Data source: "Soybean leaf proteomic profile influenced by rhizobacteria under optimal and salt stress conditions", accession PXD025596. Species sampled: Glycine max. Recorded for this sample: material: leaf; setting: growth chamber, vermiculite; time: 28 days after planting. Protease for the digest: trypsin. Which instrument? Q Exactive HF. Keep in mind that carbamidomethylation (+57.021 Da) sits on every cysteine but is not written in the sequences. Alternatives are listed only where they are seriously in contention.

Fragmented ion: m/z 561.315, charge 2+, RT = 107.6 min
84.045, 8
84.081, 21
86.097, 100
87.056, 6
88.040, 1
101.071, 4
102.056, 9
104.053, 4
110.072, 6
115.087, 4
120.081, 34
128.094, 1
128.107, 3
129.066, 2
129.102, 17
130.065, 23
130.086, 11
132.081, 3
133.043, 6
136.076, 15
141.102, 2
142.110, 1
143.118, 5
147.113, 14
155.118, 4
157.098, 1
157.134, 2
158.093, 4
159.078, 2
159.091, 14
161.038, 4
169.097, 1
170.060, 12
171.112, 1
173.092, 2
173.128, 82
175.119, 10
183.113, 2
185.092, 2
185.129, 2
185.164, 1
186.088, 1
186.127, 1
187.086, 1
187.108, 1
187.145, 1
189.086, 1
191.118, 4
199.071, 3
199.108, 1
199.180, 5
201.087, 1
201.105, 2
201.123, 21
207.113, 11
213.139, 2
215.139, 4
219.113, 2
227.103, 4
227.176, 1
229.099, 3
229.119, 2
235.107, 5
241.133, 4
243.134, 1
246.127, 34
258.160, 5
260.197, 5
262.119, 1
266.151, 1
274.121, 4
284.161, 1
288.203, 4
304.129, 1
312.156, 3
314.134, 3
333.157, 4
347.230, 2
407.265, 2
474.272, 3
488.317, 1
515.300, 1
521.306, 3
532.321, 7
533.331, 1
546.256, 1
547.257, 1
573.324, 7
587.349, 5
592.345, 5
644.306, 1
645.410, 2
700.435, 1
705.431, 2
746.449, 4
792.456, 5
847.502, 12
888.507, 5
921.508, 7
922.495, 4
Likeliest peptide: SIESLANFIK
How sure: very strong
Also possible: none in contention
Molecular formula: C51H84N12O16
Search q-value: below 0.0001
Stretches of unproven order: S1-I2
What each peak is: y1 147.113 | y2 260.197 | y3 407.265 | y4 521.306 | y5 592.345 | y6 705.431 | y7 792.456 | y8 921.508 | b2 201.123 | y1-H2O 129.102 | y1-NH3 130.086 | b2-H2O 183.113 | b3-H2O 312.156 | a2 173.128 | int(LA-CO) 157.134 | int(AN-CO) 158.093 | int(LA) 185.129 | int(AN) 186.088 | int(IE-CO) 215.139 | int(IE) 243.134 | int(NF) 262.119 | int(ANF) 333.157 | imm(E-H2O) 84.045 | imm(K-NH3) 84.081 | imm(L/I) 86.097 | imm(N) 87.056 | imm(E) 102.056 | imm(F) 120.081